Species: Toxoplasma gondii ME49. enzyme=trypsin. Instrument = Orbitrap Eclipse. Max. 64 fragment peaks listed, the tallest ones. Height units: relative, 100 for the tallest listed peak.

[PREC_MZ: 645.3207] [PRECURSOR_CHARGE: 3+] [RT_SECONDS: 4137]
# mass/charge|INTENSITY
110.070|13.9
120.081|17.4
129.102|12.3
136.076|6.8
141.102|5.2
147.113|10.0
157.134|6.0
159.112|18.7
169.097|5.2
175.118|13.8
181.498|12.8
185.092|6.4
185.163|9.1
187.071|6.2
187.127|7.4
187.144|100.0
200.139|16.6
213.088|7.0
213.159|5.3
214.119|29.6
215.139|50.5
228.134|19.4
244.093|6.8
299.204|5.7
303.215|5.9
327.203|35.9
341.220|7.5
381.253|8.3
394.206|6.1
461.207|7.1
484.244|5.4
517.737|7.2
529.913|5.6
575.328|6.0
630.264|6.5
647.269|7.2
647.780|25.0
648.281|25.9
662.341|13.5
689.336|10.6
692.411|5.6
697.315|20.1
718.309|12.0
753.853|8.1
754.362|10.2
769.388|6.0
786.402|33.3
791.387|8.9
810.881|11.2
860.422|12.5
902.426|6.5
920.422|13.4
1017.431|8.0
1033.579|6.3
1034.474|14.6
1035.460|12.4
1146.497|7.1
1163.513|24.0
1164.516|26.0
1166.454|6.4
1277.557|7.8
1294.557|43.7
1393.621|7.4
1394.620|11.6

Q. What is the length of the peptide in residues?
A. Residue count: 16.

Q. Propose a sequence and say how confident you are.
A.
* TLVNLVMENEENNMRK, 99%

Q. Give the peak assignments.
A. 129.102 -> y1-H2O, 147.113 -> y1, 185.163 -> int LV-CO, 187.144 -> a2, 200.139 -> int NL-CO, 213.159 -> int LV, 214.119 -> int VN, 215.139 -> b2, 228.134 -> int NL, 244.093 -> int EN, 303.215 -> y2, 327.203 -> int LVN, 517.737 -> y8++, 647.780 -> y10++, 648.281 -> y10++ isotope, 662.341 -> y5, 697.315 -> y11++, 753.853 -> y12++, 791.387 -> y6, 810.881 -> y13++, 860.422 -> y14++, 902.426 -> y7-H2O, 920.422 -> y7, 1017.431 -> y8-NH3, 1034.474 -> y8, 1146.497 -> y9-NH3, 1163.513 -> y9, 1164.516 -> y9 isotope, 1294.557 -> y10, 1393.621 -> y11, 1394.620 -> y11 isotope

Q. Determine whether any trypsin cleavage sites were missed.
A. Cleavage was missed after R15, for a total of 1.

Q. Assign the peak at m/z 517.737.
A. Peak m/z 517.737 -> y8++: the last 8 residues (NEENNMRK), charge 2+.

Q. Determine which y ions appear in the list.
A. y1, y2, y5, y6, y7, y8, y9, y10, y11, y12, y13 and y14.

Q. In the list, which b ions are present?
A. b2.